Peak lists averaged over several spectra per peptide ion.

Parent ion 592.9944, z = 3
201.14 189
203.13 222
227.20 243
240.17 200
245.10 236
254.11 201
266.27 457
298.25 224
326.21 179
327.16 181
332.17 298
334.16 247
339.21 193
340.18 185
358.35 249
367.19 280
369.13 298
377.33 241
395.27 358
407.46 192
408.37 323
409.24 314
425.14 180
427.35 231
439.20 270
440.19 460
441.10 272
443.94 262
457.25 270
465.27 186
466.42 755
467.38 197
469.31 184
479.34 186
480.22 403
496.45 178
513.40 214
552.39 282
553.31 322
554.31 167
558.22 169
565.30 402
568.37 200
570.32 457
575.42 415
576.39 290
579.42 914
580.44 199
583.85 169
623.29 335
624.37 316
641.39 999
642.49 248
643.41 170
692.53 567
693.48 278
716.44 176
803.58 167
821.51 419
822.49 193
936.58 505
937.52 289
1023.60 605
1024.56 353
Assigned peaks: [(266.27, "y2 +L(+6.02)K"), (395.27, "y3 +E"), (466.42, "y4 +A"), (579.42, "y5 +I"), (692.53, "y6 +L"), (821.51, "y7 +E"), (936.58, "y8 +D"), (1023.60, "y9 +S"), (457.25, "b4"), (570.32, "b5 +L"), (641.39, "b6 +A"), (377.33, "y3-H2O"), (803.58, "y7-H2O"), (240.17, "b2-NH3"), (369.13, "b3-NH3"), (439.20, "b4-H2O"), (440.19, "b4-NH3"), (553.31, "b5-NH3"), (467.38, "y4 13C"), (580.44, "y5 13C"), (642.49, "b6 13C"), (693.48, "y6 13C"), (822.49, "y7 13C"), (937.52, "y8 13C"), (1024.56, "y9 13C")]
What it could be: {"QQEALALSDELIAEL(+6.02)K": "99%"}
Elemental formula: C71[13C]6H131N19O28 | Theoretical neutral mass: 1775.9612 Da | Matched intensity: 52% | Bonds covered: 11 of 15 | Protein match: FMN-dependent NADH:quinone oxidoreductase (azoR, P41407) | Residues: 70-85

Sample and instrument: Taxonomy: Escherichia coli. Fragmentation: HCD. Fragment tolerance: 0.5 m/z.